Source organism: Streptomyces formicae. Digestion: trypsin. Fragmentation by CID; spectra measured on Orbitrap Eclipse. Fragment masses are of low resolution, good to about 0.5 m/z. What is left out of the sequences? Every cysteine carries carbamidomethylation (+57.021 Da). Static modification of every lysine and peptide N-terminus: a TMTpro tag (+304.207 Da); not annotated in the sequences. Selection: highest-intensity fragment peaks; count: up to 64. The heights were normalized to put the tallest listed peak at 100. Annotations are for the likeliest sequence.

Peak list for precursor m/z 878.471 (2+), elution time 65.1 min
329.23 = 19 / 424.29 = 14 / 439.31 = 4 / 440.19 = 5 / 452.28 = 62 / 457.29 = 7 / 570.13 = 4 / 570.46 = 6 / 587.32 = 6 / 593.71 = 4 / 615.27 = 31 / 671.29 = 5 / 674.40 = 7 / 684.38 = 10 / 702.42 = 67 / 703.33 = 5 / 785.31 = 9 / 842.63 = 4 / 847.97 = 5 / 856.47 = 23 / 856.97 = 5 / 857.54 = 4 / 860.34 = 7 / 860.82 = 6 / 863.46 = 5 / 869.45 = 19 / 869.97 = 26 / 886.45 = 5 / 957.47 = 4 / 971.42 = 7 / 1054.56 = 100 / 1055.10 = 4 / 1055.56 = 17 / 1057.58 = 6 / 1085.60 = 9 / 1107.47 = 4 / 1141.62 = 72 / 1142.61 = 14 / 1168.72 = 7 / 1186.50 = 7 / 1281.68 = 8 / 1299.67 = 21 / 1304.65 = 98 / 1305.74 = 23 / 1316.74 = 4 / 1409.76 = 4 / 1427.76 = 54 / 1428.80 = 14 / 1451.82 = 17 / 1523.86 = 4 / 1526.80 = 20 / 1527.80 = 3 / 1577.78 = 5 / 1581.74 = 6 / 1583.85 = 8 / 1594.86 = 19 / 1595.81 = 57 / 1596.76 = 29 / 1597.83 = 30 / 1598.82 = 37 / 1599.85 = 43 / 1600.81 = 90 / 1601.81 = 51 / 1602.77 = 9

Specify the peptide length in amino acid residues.
Length: 13 residues.

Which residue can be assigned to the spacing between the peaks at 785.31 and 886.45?
Subtraction gives 101.14, which matches the residue mass of threonine (T) (101.05).

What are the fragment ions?
329.23	y3+
457.29	y4+
570.46	y5+
671.29	y6+
785.31	y7+
886.45	y8+
957.47	y9+
1054.56	y10+
1141.62	y11+
1304.65	y12+
452.28	b1+
615.27	b2+
702.42	b3+
971.42	b6+
1085.60	b7+
1186.50	b8+
1299.67	b9+
1427.76	b10+
1581.74	b12+
439.31	y4-H2O+
440.19	y4-NH3+
684.38	b3-H2O+
1168.72	b8-H2O+
1281.68	b9-H2O+
1409.76	b10-H2O+
424.29	a1+
587.32	a2+
674.40	a3+
1057.58	a7+
703.33	b3+ 13C
1142.61	y11+ 13C
1305.74	y12+ 13C
1428.80	b10+ 13C

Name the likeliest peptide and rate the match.
FYSPATNTIQPGR (confidence 0.99)

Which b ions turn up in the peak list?
b1, b2, b3, b6, b7, b8, b9, b10 and b12.

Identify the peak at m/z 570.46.
That peak, m/z 570.46, is y5+: the last 5 residues (IQPGR), charge 1+.